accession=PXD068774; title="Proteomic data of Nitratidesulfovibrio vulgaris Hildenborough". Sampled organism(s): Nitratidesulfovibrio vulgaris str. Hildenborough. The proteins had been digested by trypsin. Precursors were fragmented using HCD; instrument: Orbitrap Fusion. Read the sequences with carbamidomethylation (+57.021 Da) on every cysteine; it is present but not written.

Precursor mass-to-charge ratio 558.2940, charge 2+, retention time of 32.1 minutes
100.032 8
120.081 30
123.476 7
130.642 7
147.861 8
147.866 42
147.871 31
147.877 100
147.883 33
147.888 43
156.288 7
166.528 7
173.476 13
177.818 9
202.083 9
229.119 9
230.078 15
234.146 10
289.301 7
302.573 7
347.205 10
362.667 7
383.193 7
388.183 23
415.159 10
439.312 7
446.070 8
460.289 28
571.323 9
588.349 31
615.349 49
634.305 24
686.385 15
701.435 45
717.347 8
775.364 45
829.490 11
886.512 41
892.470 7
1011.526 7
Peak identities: y3 = 347.205 | y4 = 460.289 | y5 = 588.349 | y6 = 701.435 | y7 = 829.490 | y8 = 886.512 | b2 = 230.078 | b4 = 415.159 | y5-NH3 = 571.323 | a2 = 202.083
Peptide call: NDGQLQLATR
ID confidence: 99%
Molecular formula: C45H78N16O17
Mass error: +0.3 ppm
Intensity explained: 26%
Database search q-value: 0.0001
Protein match: HDIG domain protein (DVU_1882, Q72AV8)
Protein positions: 173-182
Organism: Nitratidesulfovibrio vulgaris
Residues whose order the peaks leave open: N1-D2, A8-R10